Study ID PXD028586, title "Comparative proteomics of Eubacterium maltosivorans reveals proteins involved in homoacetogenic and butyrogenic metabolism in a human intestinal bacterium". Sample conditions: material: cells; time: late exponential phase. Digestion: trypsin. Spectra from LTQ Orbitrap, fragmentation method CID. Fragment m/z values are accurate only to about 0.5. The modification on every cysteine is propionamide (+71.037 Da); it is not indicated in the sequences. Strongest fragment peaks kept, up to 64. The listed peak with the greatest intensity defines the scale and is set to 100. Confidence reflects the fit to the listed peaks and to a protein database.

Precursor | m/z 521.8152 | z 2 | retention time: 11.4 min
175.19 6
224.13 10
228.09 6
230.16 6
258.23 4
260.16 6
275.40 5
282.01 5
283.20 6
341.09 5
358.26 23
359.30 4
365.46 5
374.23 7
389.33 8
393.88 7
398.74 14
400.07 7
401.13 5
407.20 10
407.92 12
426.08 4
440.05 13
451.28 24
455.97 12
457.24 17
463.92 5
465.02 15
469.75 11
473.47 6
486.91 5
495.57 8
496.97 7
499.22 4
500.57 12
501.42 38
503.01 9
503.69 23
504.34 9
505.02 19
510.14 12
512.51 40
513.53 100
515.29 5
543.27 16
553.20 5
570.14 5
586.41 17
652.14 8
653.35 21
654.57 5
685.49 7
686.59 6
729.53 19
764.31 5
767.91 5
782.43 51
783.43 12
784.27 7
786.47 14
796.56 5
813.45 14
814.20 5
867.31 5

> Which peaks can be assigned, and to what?
275.40 y2+ +KK | 374.23 y3+ +V | 473.47 y4+ +V | 586.41 y5+ +I | 685.49 y6+ +V | 813.45 y7+ +Q | 407.20 y7++ | 465.02 y8++ +D | 230.16 b2+ +ND | 358.26 b3+ +Q | 457.24 b4+ +V | 258.23 y2-NH3+ | 796.56 y7-NH3+ | 341.09 b3-NH3+ | 553.20 b5-NH3+ | 512.51 parent-H2O++ | 359.30 b3+ isotope

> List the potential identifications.
NDQVIVVKK
How sure: near certain, 99%

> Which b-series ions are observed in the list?
b2, b3 and b4.

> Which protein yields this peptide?
Amino acid ABC transporter substrate-binding protein (CPZ25_014565, A0A4P9CA69), residues 128 to 136.

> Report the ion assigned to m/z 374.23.
Assignment for m/z 374.23: y3+, i.e. the last 3 residues (VKK), charge 1+.